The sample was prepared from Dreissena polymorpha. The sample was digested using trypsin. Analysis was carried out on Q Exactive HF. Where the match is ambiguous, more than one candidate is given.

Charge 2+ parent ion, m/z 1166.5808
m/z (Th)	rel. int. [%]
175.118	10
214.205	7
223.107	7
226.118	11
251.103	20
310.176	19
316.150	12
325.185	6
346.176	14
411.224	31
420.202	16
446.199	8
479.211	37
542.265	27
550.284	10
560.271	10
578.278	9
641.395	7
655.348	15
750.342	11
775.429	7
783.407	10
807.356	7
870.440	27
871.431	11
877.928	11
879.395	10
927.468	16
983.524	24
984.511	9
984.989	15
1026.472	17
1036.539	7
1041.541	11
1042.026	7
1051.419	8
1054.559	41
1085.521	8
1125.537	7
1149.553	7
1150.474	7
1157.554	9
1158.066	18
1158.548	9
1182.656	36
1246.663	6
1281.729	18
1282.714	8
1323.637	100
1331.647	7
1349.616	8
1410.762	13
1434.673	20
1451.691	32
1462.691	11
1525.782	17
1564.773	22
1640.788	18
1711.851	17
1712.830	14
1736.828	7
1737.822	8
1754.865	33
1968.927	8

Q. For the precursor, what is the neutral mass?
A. Mass (neutral) 2331.147 Da, computed as (m/z − 1.00728) × 2.

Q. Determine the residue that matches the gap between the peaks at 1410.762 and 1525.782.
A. The residue mass of aspartate (D) is 115.027, which matches the gap of 115.020.

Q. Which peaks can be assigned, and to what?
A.
- y2+ +YK, 310.18
- y3+ +T, 411.22
- y4+ +M, 542.27
- y5+ +L, 655.35
- y6+ +Q, 783.41
- y7+ +S, 870.44
- y8+ +L, 983.52
- y9+ +A, 1054.56
- y10+ +K, 1182.66
- y11+ +V, 1281.73
- y12+ +E, 1410.76
- y13+ +D, 1525.78
- y15+ +ND, 1754.87
- y15++, 877.93
- y16++ +V, 927.47
- y17+ +D, 1968.93
- y17++, 984.99
- y18++ +L, 1041.54
- b2+ +YS, 251.10
- b4+ +LD, 479.21
- b5+ +V, 578.28
- b7+ +ND, 807.36
- b9+ +DE, 1051.42
- b10+ +V, 1150.47
- b12+ +KA, 1349.62
- b13+ +L, 1462.69
- y9-H2O+, 1036.54
- y15-H2O+, 1736.83
- y15-NH3+, 1737.82
- b3-H2O+, 346.18
- b5-H2O+, 560.27
- a2+, 223.11
- a5+, 550.28
- precursor-H2O++, 1157.55
- precursor-NH3++, 1158.07
- int. SLD, 316.15

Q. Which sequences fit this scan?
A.
  YSLDVNDDEVKALSQLMTYK: 90%
Likely interfering peptide: LGTEGYFIQPTVFSGVTDNMR (2+), giving y1+ 175.12, y3+ 420.20, y8+ 879.40, y9+ 1026.47, y10+ 1125.54, y12+ 1323.64, y13+ 1451.69, y14+ 1564.77, y15+ 1711.85